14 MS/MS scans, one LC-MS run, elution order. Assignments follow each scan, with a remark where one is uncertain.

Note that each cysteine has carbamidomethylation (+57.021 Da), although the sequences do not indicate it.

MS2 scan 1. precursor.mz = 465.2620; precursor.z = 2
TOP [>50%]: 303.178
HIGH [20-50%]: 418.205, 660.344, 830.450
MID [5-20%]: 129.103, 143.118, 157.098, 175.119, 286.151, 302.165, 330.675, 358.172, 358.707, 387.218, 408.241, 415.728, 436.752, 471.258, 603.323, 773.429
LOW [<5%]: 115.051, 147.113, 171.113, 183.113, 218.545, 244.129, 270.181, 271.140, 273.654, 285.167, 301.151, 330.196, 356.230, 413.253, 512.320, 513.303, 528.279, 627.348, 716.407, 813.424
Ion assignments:
| m/z | ion |
|---|---|
| 129.10 | a2 |
| 143.12 | GL-CO internal |
| 157.10 | b2 |
| 171.11 | GL internal |
| 175.12 | y1 |
| 270.18 | b3 |
| 285.17 | y2-H2O |
| 286.15 | y2-NH3 |
| 303.18 | y2 |
| 330.68 | y4^2+ |
| 356.23 | LK(+114.04) internal |
| 358.17 | K(+114.04)D internal |
| 387.22 | y5^2+ |
| 413.25 | GLK(+114.04) internal |
| 415.73 | y6^2+ |
| 418.21 | y3 |
| 471.26 | LK(+114.04)D internal |
| 512.32 | b4 |
| 528.28 | GLK(+114.04)D internal |
| 627.35 | b5 |
| 660.34 | y4 |
| 773.43 | y5 |
| 813.42 | y6-NH3 |
| 830.45 | y6 |
Top hit: VGLK(+114.04)DQR
Chance of being right: 99%
Elemental formula: C38H68N14O13
Calculated monoisotopic mass: 928.5090 Da
Taxon: Homo sapiens
Residues whose order the peaks leave open: none

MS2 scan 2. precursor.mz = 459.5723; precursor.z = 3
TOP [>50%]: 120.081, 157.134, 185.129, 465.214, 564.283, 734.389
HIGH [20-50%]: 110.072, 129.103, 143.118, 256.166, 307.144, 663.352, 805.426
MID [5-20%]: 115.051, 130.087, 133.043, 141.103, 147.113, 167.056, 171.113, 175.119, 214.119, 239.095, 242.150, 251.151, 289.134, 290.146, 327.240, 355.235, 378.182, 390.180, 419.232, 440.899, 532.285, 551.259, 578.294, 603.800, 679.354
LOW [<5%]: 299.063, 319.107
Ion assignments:
| m/z | ion |
|---|---|
| 110.07 | immonium H |
| 120.08 | immonium F |
| 129.10 | y1-H2O |
| 130.09 | y1-NH3 |
| 147.11 | y1 |
| 390.18 | y6^2+ |
| 578.29 | y5-CH4SO |
Top hit: LK(+114.04)ELHFSNM(+15.99)K
Chance of being right: 60%
Lower-ranked matches: LRDGTGNQM(+15.99)LQK (confidence 5%)
More than one peptide fits the precursor and some of the fragments.
Likely interfering peptide: LAAVVSACK/2 at m/z 459.76, with b2 185.13, b3 256.17, y2 307.14, b4 355.24, y3 378.18, y4 465.21, y5 564.28, y6 663.35, y7 734.39, y8 805.43

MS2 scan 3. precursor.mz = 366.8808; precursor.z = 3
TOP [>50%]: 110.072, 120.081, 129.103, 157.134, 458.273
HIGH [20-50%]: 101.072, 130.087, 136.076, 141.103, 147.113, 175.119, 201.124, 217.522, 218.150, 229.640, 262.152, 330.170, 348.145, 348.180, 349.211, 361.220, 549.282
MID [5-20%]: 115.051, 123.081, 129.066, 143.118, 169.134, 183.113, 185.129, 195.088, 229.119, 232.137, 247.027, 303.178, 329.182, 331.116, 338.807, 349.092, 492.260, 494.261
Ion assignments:
| m/z | ion |
|---|---|
| 175.12 | y1 |
| 201.12 | a2 |
| 229.12 | b2 |
| 229.64 | y4^2+ |
| 262.15 | y2 |
| 361.22 | y3 |
| 458.27 | y4 |
Top hit: LDGK(+114.04)IPVSR
Chance of being right: 99%
Elemental formula: C47H83N15O15
Calculated monoisotopic mass: 1097.6193 Da
Taxon: Homo sapiens
Residues whose order the peaks leave open: L1-D2, G3-I5

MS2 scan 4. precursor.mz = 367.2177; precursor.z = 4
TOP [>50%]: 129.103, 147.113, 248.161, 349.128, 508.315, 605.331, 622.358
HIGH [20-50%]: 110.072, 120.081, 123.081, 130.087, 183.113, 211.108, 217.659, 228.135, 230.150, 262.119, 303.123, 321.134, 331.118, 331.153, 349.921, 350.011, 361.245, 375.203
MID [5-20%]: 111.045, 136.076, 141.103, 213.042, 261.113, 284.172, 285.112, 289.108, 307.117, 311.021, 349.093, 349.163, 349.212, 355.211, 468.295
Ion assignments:
| m/z | ion |
|---|---|
| 110.07 | immonium H |
| 129.10 | y1-H2O |
| 130.09 | y1-NH3 |
| 147.11 | y1 |
| 284.17 | y2 |
| 355.21 | y3 |
| 468.30 | y4 |
Top hit: QTATQLLK(+114.04)LAHK
Chance of being right: 85%
Elemental formula: C64H112N20O19
Calculated monoisotopic mass: 1464.8413 Da
Taxon: Homo sapiens
Residues whose order the peaks leave open: Q1-K8

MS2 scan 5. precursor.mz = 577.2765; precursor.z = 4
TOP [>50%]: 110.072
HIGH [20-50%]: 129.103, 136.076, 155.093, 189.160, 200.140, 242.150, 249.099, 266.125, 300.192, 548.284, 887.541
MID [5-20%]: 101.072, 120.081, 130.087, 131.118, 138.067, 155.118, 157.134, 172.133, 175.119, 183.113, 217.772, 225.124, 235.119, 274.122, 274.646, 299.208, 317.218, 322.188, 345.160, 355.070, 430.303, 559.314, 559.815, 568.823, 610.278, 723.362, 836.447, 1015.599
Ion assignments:
| m/z | ion |
|---|---|
| 101.07 | immonium Q |
| 110.07 | immonium H |
| 120.08 | immonium F |
| 136.08 | immonium Y |
| 175.12 | y1 |
| 200.14 | a2 |
| 274.65 | y4^2+ |
| 322.19 | y2 |
| 548.28 | y4 |
Top hit: NIPHEAFVYQK(+114.04)DSDPEFR
Chance of being right: 60%

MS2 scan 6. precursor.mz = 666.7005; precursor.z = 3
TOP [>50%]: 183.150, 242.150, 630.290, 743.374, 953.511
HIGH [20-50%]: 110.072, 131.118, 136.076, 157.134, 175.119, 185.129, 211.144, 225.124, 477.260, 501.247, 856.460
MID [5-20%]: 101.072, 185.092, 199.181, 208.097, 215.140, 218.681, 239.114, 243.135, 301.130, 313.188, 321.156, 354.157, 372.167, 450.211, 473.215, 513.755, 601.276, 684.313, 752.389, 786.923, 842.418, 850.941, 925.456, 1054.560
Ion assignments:
| m/z | ion |
|---|---|
| 110.07 | immonium H |
| 136.08 | immonium Y |
| 157.13 | a2 |
| 185.13 | b2 |
| 842.42 | y13-NH3^2+ |
| 850.94 | y13^2+ |
Top hit: ALIETSYVKVLHHM(+15.99)VK(+114.04)
Chance of being right: 40%
Lower-ranked matches: ALIETSYVK(+114.04)VLHHM(+15.99)VK (confidence 10%)
The peaks do not settle the modification site.
Likely interfering peptide: LQAYHTQTTPLIEYYR/3 at m/z 666.34, with y1 175.12, b2 242.15, b3 313.19, y3 501.25, y4 630.29, y5 743.37, y6 856.46, y7 953.51, y8 1054.56

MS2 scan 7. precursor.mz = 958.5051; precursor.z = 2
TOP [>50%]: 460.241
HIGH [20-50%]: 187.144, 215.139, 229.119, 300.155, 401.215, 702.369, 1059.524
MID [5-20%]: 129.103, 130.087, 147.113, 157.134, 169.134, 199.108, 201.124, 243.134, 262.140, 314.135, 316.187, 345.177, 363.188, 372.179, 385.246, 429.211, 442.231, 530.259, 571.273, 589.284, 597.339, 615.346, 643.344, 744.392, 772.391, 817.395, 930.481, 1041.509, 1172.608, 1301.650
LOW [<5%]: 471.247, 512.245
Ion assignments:
| m/z | ion |
|---|---|
| 129.10 | y1-H2O |
| 130.09 | y1-NH3 |
| 147.11 | y1 |
| 187.14 | a2 |
| 199.11 | PT internal |
| 201.12 | ID-CO internal |
| 215.14 | b2 |
| 229.12 | ID internal |
| 243.13 | EI internal |
| 262.14 | y2 |
| 314.14 | PTD internal |
| 316.19 | b3 |
| 345.18 | y3-H2O |
| 363.19 | y3 |
| 372.18 | EIE internal |
| 401.22 | TGK(+114.04) internal |
| 429.21 | GK(+114.04)E internal |
| 442.23 | y4-H2O |
| 460.24 | y4 |
| 471.25 | IEID internal |
| 530.26 | TGK(+114.04)E internal |
| 571.27 | y5-H2O |
| 589.28 | y5 |
| 597.34 | b5-H2O |
| 615.35 | b5 |
| 702.37 | y6 |
| 744.39 | b6 |
| 772.39 | y12^2+ |
| 817.40 | y7 |
| 930.48 | y8 |
| 1041.51 | y9-H2O |
| 1059.52 | y9 |
| 1172.61 | y10 |
| 1301.65 | y11 |
Top hit: TLTGK(+114.04)EIEIDIEPTDK
Chance of being right: 90%
Elemental formula: C82H138N20O32
Calculated monoisotopic mass: 1914.9786 Da
Taxon: Homo sapiens
Residues whose order the peaks leave open: T1-L2

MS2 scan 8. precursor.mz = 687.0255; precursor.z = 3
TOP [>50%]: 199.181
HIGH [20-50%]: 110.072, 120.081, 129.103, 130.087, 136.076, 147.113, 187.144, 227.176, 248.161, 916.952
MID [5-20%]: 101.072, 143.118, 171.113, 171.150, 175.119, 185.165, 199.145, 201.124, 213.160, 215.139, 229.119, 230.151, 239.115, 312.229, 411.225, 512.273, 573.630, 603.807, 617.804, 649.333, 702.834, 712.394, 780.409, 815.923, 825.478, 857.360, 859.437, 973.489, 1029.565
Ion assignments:
| m/z | ion |
|---|---|
| 101.07 | immonium Q |
| 110.07 | immonium H |
| 120.08 | immonium F |
| 129.10 | y1-H2O |
| 130.09 | y1-NH3 |
| 136.08 | immonium Y |
| 147.11 | y1 |
| 187.14 | LT-CO internal |
| 199.18 | a2 |
| 201.12 | LS internal |
| 215.14 | LT internal |
| 227.18 | b2 |
| 229.12 | LD internal |
| 230.15 | y2-H2O |
| 239.12 | TH internal |
| 248.16 | y2 |
| 411.23 | y3 |
| 512.27 | y4 |
| 617.80 | b11^2+ |
| 649.33 | y17^3+ |
| 712.39 | y6 |
| 780.41 | y13^2+ |
| 815.92 | b15-H2O^2+ |
| 825.48 | y7 |
| 859.44 | y15^2+ |
| 916.95 | y16^2+ |
| 973.49 | y17^2+ |
| 1029.57 | y9 |
Top hit: LLDGTHQQHGFLSLTYTK
Chance of being right: 99%
Elemental formula: C93H143N25O28
Calculated monoisotopic mass: 2058.0534 Da
Taxon: Homo sapiens
Residues whose order the peaks leave open: G4-T5, H6-H9, G10-F11, S13-L14

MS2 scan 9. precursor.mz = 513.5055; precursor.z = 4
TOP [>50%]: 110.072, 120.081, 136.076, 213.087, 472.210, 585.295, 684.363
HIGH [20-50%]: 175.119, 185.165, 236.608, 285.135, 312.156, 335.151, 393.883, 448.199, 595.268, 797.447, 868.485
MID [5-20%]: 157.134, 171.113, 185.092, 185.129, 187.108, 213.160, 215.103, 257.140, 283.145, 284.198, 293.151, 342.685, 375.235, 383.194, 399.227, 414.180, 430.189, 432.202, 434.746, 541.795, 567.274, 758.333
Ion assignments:
| m/z | ion |
|---|---|
| 110.07 | immonium H |
| 120.08 | immonium F |
| 136.08 | immonium Y |
| 157.13 | AL-CO internal |
| 171.11 | VA internal |
| 175.12 | y1 |
| 185.09 | PD-CO internal |
| 185.13 | AL internal |
| 185.17 | LV-CO internal |
| 187.11 | DV-CO internal |
| 213.09 | PD internal |
| 213.16 | LV internal |
| 215.10 | DV internal |
| 236.61 | y3^2+ |
| 257.14 | FH-CO internal |
| 283.15 | a2 |
| 284.20 | VAL internal |
| 285.14 | FH internal |
| 293.15 | y4^2+ |
| 312.16 | PDV internal |
| 335.15 | y2 |
| 342.69 | y5^2+ |
| 383.19 | PDVA internal |
| 393.88 | y10^3+ |
| 399.23 | y6^2+ |
| 430.19 | b3-H2O |
| 432.20 | FHF internal |
| 434.75 | y7^2+ |
| 448.20 | b3 |
| 472.21 | y3 |
| 541.80 | y9^2+ |
| 567.27 | a4 |
| 585.30 | y4 |
| 595.27 | b4 |
| 684.36 | y5 |
| 758.33 | b5 |
| 797.45 | y6 |
| 868.49 | y7 |
Top hit: YFHFYNPDVALVLHCR
Chance of being right: 99%
Elemental formula: C97H135N25O23S
Calculated monoisotopic mass: 2049.9883 Da
Taxon: Homo sapiens
Residues whose order the peaks leave open: Y1-H3, D8-V9

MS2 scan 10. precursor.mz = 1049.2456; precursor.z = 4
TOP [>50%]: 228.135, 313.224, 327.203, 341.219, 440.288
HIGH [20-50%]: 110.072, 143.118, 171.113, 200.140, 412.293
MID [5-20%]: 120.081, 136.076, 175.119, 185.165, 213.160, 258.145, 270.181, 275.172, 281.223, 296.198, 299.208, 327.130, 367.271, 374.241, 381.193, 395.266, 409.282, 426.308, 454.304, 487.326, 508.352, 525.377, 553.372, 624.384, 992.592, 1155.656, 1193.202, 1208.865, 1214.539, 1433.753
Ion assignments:
| m/z | ion |
|---|---|
| 110.07 | immonium H |
| 136.08 | immonium Y |
| 143.12 | a2 |
| 171.11 | b2 |
| 185.17 | IV-CO internal |
| 200.14 | a3 |
| 213.16 | IV internal |
| 228.14 | b3 |
| 258.15 | y2-NH3 |
| 270.18 | GIV internal |
| 275.17 | y2 |
| 313.22 | a4 |
| 327.13 | PND internal |
| 327.20 | GGIV internal |
| 341.22 | b4 |
| 374.24 | y3 |
| 412.29 | a5 |
| 440.29 | b5 |
| 487.33 | y4 |
| 525.38 | a6 |
| 553.37 | b6 |
| 624.38 | y5 |
| 992.59 | y9 |
| 1155.66 | y10 |
| 1214.54 | y30^3+ |
| 1433.75 | y12 |
Top hit: LGGIVLPNDGQCHLENNM(+15.99)YTMSHYYDYPSIAHLVQK
Chance of being right: 45%
Lower-ranked matches: LGGIVLPNDGQCHLENNMYTM(+15.99)SHYYDYPSIAHLVQK (confidence 45%)
The peaks do not settle the modification site.
Taxon: Homo sapiens

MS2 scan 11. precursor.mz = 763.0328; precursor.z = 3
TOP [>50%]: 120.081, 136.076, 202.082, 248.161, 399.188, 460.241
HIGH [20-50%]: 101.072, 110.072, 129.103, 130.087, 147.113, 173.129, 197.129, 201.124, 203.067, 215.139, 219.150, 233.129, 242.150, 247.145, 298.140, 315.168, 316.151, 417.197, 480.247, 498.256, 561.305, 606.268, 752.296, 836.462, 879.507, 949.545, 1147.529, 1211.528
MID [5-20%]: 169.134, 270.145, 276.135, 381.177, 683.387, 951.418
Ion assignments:
| m/z | ion |
|---|---|
| 101.07 | immonium Q |
| 120.08 | immonium F |
| 129.10 | y1-H2O |
| 130.09 | y1-NH3 |
| 136.08 | immonium Y |
| 147.11 | y1 |
| 173.13 | SI-CO internal |
| 197.13 | IT-H2O internal |
| 201.12 | SI internal |
| 202.08 | SN internal |
| 203.07 | b2 |
| 215.14 | IT internal |
| 219.15 | VF-CO internal |
| 247.15 | VF internal |
| 248.16 | y2 |
| 298.14 | b3-H2O |
| 315.17 | SNL internal |
| 316.15 | b3 |
| 399.19 | b4-H2O |
| 417.20 | b4 |
| 460.24 | y4 |
| 498.26 | b5-H2O |
| 606.27 | y10^2+ |
| 752.30 | PYSM(+15.99)QE internal |
| 951.42 | y8 |
| 1147.53 | y10-CH4SO |
| 1211.53 | y10 |
Top hit: DSITVFVSNLPYSM(+15.99)QEPDTK
Chance of being right: 90%
Elemental formula: C100H155N23O36S
Calculated monoisotopic mass: 2286.0726 Da
Taxon: Homo sapiens
Residues whose order the peaks leave open: D1-S2, V5-L10, P11-Y12, S13-E16, P17-D18

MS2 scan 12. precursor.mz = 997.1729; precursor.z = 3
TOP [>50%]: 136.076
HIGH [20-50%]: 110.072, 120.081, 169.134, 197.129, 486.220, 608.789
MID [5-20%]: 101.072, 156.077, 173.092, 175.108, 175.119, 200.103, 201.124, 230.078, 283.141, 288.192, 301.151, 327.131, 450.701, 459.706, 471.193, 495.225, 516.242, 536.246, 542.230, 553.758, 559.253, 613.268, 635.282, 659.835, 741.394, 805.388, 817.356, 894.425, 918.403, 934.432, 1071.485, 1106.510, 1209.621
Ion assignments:
| m/z | ion |
|---|---|
| 110.07 | immonium H |
| 136.08 | immonium Y |
| 175.12 | y1 |
| 201.12 | b2 |
| 486.22 | b5-H2O |
| 536.25 | y9^2+ |
| 635.28 | y5 |
| 741.39 | y7-CH4SO |
| 805.39 | y7 |
| 934.43 | y8 |
| 1071.49 | y9 |
Top hit: LSDSTLK(+114.04)ETLLNGVGYLHEGLSPM(+15.99)ER
Chance of being right: 90%
Elemental formula: C128H209N35O45S
Calculated monoisotopic mass: 2988.4863 Da
Taxon: Homo sapiens
Residues whose order the peaks leave open: L1-S2, D3-L17, G20-L21, S22-E25

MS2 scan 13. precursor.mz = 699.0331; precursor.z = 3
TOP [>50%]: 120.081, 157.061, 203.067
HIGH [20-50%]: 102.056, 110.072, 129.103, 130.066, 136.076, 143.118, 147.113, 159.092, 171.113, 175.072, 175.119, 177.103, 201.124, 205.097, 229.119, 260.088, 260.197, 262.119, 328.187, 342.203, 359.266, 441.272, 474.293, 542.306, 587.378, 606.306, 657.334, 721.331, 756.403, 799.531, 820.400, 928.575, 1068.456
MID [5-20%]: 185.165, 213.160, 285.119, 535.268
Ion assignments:
| m/z | ion |
|---|---|
| 102.06 | immonium E |
| 110.07 | immonium H |
| 129.10 | y1-H2O |
| 147.11 | y1 |
| 159.09 | immonium W |
| 175.07 | a2 |
| 203.07 | b2 |
| 260.09 | b3 |
| 260.20 | y2 |
| 328.19 | VEV internal |
| 342.20 | EVL internal |
| 359.27 | y3 |
| 441.27 | VEVL internal |
| 474.29 | y4 |
| 587.38 | y5 |
| 799.53 | y7 |
| 928.58 | y8 |
| 1068.46 | b10 |
Top hit: SDGAQAHTWNVEVLIDVLK
Chance of being right: 99%
Elemental formula: C93H147N25O30
Calculated monoisotopic mass: 2094.0746 Da
Taxon: Homo sapiens
Residues whose order the peaks leave open: S1-D2, A4-N10, V13-L14

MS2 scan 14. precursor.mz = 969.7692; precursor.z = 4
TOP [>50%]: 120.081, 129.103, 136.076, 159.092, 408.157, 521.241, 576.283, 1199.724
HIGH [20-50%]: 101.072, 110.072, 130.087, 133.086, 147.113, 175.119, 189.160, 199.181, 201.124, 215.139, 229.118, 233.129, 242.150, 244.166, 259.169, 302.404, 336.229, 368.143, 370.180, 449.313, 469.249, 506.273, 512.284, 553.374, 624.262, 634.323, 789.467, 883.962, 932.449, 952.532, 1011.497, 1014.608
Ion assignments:
| m/z | ion |
|---|---|
| 101.07 | immonium Q |
| 110.07 | immonium H |
| 120.08 | immonium F |
| 136.08 | immonium Y |
| 159.09 | immonium W |
| 175.12 | y1 |
| 199.18 | a2 |
| 408.16 | M(+15.99)PY internal |
| 506.27 | y4 |
| 789.47 | y7 |
| 1011.50 | b9 |
| 1199.72 | y11 |
Top hit: LLSHDQVAM(+15.99)PYQWEYPYLLSILPSLLGLLSFPR
Chance of being right: 60%

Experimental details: The analysed material came from Homo sapiens. Recorded for this sample: strain: U2OS; material: cells; treatment: MG132 (proteasome inhibitor); dose: 10 µM; time: 4 h; medium: DMEM with 10% fetal bovine serum; extract: diGly (K-ε-GG) antibody enrichment; fraction: pool P1. Enzyme used for proteolysis: trypsin. The peptide ions were fragmented by HCD; the mass spectrometer was Q Exactive.